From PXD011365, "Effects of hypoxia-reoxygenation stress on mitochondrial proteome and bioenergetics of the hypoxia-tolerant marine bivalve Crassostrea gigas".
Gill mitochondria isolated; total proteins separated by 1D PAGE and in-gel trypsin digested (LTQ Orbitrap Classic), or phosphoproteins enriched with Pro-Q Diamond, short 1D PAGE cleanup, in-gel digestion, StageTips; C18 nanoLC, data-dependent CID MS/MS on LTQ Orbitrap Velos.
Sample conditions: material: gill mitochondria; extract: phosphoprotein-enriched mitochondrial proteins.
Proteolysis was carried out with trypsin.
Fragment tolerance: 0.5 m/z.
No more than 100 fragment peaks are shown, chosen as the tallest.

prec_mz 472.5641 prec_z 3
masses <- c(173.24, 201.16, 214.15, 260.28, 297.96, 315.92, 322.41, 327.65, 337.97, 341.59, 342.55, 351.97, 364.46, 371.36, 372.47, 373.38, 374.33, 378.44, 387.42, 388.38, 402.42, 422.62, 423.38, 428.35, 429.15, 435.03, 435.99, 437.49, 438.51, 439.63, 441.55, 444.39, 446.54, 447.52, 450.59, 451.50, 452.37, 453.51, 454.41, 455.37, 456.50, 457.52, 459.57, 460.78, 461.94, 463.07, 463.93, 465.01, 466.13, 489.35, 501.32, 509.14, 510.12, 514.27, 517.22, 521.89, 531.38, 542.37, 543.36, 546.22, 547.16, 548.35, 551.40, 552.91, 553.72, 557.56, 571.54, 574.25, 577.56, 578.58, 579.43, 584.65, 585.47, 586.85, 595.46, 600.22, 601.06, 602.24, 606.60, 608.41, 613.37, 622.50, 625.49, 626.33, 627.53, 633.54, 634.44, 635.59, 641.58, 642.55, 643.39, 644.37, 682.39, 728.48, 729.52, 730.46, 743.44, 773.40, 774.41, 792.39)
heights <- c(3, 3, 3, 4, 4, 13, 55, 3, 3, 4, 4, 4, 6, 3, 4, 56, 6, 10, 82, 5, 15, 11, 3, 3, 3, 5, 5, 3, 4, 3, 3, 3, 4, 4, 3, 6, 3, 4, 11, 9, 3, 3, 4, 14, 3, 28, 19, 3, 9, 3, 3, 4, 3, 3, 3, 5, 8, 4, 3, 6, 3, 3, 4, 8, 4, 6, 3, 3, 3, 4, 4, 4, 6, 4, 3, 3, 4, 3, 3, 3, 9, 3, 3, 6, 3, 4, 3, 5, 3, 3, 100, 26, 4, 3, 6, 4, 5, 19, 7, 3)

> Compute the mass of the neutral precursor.
Using (m/z − 1.00728) × 3, the mass is 1414.670 Da.

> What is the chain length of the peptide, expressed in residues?
It contains 13 residues.

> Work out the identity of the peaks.
* 489.35 = y4
* 643.39 = y6
* 322.41 = y6^2
* 402.42 = y7^2
* 542.37 = b5
* 613.37 = b6
* 773.40 = b7
* 387.42 = b7^2
* 378.44 = b7-18^2
* 644.37 = y6 13C
* 774.41 = b7 13C

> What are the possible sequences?
  FGHSIAC(cam)PGDLNK - secure, 99%

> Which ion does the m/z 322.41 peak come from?
At m/z 322.41: y6^2, corresponding to the last 6 residues (PGDLNK), charge 2+.

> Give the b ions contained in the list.
b5, b6 and b7.

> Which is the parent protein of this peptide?
Integrin alpha first immunoglubulin-like domain-containing protein (A0A8W8MF58), residues 373 to 385; the same sequence is also encoded elsewhere (other genes: 1).

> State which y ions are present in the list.
y4, y6 and y7.